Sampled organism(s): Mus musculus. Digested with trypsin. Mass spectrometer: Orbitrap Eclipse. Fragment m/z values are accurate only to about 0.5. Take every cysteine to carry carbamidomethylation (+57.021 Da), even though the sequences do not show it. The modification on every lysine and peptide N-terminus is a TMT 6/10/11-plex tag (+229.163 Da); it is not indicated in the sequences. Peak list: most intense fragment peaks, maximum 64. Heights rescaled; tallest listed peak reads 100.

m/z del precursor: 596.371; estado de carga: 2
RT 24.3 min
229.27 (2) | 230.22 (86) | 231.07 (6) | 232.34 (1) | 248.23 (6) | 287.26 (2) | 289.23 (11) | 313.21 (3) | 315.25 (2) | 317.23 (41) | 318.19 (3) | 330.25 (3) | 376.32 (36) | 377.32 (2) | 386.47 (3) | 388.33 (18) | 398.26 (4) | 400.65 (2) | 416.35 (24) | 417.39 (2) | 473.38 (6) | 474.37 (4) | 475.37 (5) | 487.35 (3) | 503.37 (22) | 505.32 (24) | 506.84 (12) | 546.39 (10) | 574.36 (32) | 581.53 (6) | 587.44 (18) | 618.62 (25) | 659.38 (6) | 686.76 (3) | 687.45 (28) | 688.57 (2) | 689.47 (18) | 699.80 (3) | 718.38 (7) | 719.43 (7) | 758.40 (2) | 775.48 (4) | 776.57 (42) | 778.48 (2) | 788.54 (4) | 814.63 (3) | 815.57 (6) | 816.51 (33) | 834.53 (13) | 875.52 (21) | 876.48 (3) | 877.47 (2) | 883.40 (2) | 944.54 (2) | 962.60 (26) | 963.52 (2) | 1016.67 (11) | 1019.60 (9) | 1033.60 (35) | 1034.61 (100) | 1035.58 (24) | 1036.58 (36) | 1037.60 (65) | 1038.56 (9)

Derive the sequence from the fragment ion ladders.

For precursor m/z 596.371 and charge 2+: neutral mass 1190.727 Da.

Stepping through the y ions from the C-terminus, beginning from water plus a proton (19.018):
y1 376.32: +357.30 = K(+229.16)
y2 505.32: +129.00 = E
y3 618.62: +113.30 = L/I
y4 689.47: +70.85 = A
y5 776.57: +87.10 = S
y6 875.52: +98.95 = V
Delta (MH+ - last y): 316.21 = S with the terminal +229.16

Stepping through the b ions from the N-terminus, beginning from a proton (1.007):
b1 317.23: +316.22 = S with the terminal +229.16
b2 416.35: +99.12 = V
b3 503.37: +87.02 = S
b4 574.36: +70.99 = A
b5 687.45: +113.09 = L/I
b6 816.51: +129.06 = E
Mass difference, last b ion to MH+ minus H2O: 357.21 = K(+229.16)

So the match is SVSALEK, and its mass works out to 1190.728 Da. The mass differences alone cannot distinguish L from I.

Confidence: 99%
Identified fragments: 289.23: a1, 317.23: b1, 376.32: y1, 377.32: y1 isotope, 388.33: a2, 398.26: b2-H2O, 416.35: b2, 417.39: b2 isotope, 475.37: a3, 487.35: y2-H2O, 503.37: b3, 505.32: y2, 546.39: a4, 574.36: b4, 587.44: p-H2O++, 618.62: y3, 687.45: b5, 688.57: b5 isotope, 689.47: y4, 758.40: y5-H2O, 776.57: y5, 788.54: a6, 816.51: b6, 875.52: y6, 876.48: y6 isotope